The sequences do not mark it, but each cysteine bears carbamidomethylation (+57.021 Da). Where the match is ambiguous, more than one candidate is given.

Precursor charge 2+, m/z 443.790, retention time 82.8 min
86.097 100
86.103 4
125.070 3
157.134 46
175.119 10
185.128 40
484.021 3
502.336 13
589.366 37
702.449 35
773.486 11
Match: LALSTLLR, confident
Mods: none; Intensity explained: 97%; Cleavages seen: 5 of 7; Order not fixed by the main ion series: T5-L7
Ion assignments:
86.097 100 Imm-L/I
86.103 4 n/a
125.070 3 n/a
157.134 46 a2
175.119 10 y1
185.128 40 b2
484.021 3 n/a
502.336 13 y4
589.366 37 y5
702.449 35 y6
773.486 11 y7

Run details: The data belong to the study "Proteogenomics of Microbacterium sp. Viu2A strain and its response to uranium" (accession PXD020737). In terms of species, the sample is from Microbacterium sp. Peptides were generated by digestion with trypsin. Note that the instrument was Q Exactive HF.